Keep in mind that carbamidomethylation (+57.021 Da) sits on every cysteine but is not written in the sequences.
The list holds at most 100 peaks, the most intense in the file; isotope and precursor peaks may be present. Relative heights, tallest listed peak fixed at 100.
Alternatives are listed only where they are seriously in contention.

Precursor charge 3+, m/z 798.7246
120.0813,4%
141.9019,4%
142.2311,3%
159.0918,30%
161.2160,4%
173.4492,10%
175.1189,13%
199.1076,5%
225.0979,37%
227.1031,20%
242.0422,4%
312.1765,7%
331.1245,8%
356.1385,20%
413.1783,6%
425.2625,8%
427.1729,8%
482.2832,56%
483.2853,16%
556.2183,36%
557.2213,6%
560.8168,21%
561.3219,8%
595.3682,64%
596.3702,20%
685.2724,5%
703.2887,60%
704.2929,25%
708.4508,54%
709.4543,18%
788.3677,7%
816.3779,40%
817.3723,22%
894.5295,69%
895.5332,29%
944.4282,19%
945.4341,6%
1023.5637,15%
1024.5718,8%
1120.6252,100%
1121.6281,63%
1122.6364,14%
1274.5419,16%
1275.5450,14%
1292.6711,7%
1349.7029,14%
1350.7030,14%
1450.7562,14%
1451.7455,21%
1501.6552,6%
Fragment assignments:
175.12: y1 +R
312.18: y2 +H
425.26: y3 +L
482.28: y4 +G
595.37: y5 +L
708.45: y6 +L
894.53: y7 +W
1023.56: y8 +E
1120.63: y9 +P
560.82: y9++
1292.67: y11 +GD
1349.70: y12 +G
1450.76: y13 +T
225.10: b2 +SH
356.14: b3 +M
427.17: b4 +A
556.22: b5 +E
703.29: b6 +F
816.38: b7 +L
944.43: b8 +Q
1274.54: b12
685.27: b6-H2O
199.11: int(PE-CO)
227.10: int(PE)
331.12: int(TGGD)
413.18: int(PEW)
120.08: immonium F
159.09: immonium W
483.29: y4 M+1
557.22: b5 M+1
561.32: y9++ M+1
596.37: y5 M+1
704.29: b6 M+1
709.45: y6 M+1
895.53: y7 M+1
945.43: b8 M+1
1024.57: y8 M+1
1121.63: y9 M+1
1122.64: y9 M+2
1275.55: b12 M+1
1350.70: y12 M+1
Top hit: SHMAEFLQTGGDPEWLLGLHR
Confidence: 99%
Modifications: none
Theoretical neutral mass: 2393.1586 Da
Precursor mass error: -2.8 ppm
Intensity explained: 92%
Bonds covered: 18 of 20
Neutral mass: 2393.152 Da
Cleavage: one end was not made by the enzyme

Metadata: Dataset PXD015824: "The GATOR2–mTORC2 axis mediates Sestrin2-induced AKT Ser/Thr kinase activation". The sample comes from Homo sapiens. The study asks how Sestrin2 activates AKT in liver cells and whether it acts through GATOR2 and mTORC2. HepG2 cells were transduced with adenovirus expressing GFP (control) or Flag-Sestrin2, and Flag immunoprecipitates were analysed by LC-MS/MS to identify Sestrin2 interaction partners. Sample conditions: strain: HepG2; material: cell lysate; extract: anti-Flag pull-down; time: 24 h after adenovirus. Enzyme: trypsin. Setup: Orbitrap Fusion, HCD.